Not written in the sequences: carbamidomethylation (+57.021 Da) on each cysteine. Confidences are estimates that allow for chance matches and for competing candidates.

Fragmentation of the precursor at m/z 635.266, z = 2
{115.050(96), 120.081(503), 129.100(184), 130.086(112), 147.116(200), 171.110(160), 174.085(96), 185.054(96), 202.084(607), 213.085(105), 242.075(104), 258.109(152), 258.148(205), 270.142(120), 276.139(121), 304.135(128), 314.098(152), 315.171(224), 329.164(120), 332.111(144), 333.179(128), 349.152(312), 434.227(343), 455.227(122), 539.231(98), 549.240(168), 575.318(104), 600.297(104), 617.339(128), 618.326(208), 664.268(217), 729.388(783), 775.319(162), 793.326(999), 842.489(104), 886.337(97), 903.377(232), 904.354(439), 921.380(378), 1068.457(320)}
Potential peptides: {"SNFQEDDTGEK": "99%"}
PTMs: none | Monoisotopic mass: 1268.5157 Da | Bonds covered: 6 of 10 | Species: Oryctolagus cuniculus | Stretches of unproven order: S1-N2, E5-D7, G9-E10
Fragment matches: [(147.116, "y1"), (333.179, "y3"), (434.227, "y4"), (793.326, "y7"), (921.380, "y8"), (1068.457, "y9"), (202.084, "b2"), (349.152, "b3"), (130.086, "y1-NH3"), (258.148, "y2-H2O"), (315.171, "y3-H2O"), (775.319, "y7-H2O"), (903.377, "y8-H2O"), (904.354, "y8-NH3"), (185.054, "b2-NH3"), (174.085, "a2"), (258.109, "int. QE"), (314.098, "int. DDT-H2O"), (332.111, "int. DDT"), (120.081, "imm. F")]

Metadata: The origin of the sample is Oryctolagus cuniculus cuniculus. The study asks whether 18 generations of selection for daily growth in a paternal rabbit line changed seminal traits, seminal plasma and sperm proteome, and fertility, comparing two groups re-derived from vitrified embryos. This dataset is the spectral library for spermatozoon membrane proteins, built from a pool of all membrane samples. Sample details: strain: paternal line R; material: spermatozoa. The peptides result from digestion with trypsin. The spectra were recorded on TripleTOF 5600.